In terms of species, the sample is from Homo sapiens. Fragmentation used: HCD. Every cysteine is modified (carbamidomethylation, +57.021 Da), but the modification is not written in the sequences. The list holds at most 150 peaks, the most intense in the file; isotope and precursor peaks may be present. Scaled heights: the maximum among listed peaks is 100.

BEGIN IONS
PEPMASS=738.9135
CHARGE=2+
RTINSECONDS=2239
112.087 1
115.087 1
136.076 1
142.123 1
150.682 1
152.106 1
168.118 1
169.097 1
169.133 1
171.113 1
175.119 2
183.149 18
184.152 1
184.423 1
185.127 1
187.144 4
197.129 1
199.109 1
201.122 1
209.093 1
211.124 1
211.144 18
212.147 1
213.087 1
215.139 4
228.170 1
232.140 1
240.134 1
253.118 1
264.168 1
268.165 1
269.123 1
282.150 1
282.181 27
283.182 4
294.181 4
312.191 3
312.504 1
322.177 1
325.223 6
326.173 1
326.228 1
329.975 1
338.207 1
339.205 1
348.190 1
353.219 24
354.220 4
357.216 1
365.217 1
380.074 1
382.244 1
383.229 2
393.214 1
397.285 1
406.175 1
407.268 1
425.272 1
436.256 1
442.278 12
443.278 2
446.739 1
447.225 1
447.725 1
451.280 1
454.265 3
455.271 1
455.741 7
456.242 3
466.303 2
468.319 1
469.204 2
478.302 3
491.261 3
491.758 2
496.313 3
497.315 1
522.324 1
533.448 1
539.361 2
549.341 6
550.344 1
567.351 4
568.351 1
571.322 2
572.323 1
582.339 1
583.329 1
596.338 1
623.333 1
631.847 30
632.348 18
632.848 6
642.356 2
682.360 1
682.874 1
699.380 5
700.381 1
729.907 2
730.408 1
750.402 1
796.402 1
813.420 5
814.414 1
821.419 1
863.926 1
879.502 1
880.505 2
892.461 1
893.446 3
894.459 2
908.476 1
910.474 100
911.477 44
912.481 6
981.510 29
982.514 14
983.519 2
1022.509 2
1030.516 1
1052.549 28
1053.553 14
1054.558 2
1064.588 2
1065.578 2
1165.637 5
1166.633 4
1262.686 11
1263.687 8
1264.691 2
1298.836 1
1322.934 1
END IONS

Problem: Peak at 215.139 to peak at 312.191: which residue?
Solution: The residue matching the gap of 97.052 is proline (P), residue mass 97.053.

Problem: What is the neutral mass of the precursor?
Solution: Take the m/z, subtract 1.00728, multiply what remains by 2, and you get 1475.812 Da.

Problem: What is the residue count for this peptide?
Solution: Peptide length = 15 residues.

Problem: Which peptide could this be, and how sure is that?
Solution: LTPLAAPNGAEPLGR (prob. 99%)

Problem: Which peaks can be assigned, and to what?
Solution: immonium R-17 112.087, AP internal 169.097, LG internal 171.113, y1 175.119, PL-28 internal 183.149, PL-28 internal isotope 184.152, LA internal 185.127, a2 187.144, b2-18 197.129, TP internal 199.109, PL internal 211.144, PL internal isotope 212.147, b2 215.139, y2 232.140, AAP internal 240.134, PLG internal 268.165, PNG internal 269.123, PLA internal 282.181, PLA internal isotope 283.182, b3-18 294.181, b3 312.191, PLAA internal 353.219, PLAA internal isotope 354.220, TPLA internal 383.229, b4-18 407.268, b4 425.272, y4 442.278, y4 isotope 443.278, y9-18^2+ 446.739, y9-17^2+ 447.225, y9^2+ 455.741, y9^2+ isotope 456.242, a5 468.319, PNGAE internal 469.204, b5-18 478.302, y10^2+ 491.261, b5 496.313, b5 isotope 497.315, b6-18 549.341, b6-18 isotope 550.344, b6 567.351, b6 isotope 568.351, y5 571.322, y5 isotope 572.323, y13-17^2+ 623.333, y13^2+ 631.847, y13^2+ isotope 632.348, y13^2+ 2nd isotope 632.848, y6 642.356, y7 699.380, y7 isotope 700.381, precursor-18^2+ 729.907, precursor-18^2+ isotope 730.408, y8-17 796.402, y8 813.420, y9-18 892.461, y9-17 893.446, y9 910.474, y9 isotope 911.477, y9 2nd isotope 912.481, y10 981.510, y10 isotope 982.514, y10 2nd isotope 983.519, y11 1052.549, y11 isotope 1053.553, y11 2nd isotope 1054.558, y12 1165.637, y12 isotope 1166.633, y13 1262.686, y13 isotope 1263.687, y13 2nd isotope 1264.691

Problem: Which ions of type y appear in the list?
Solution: y1, y2, y4, y5, y6, y7, y8, y9, y10, y11, y12 and y13.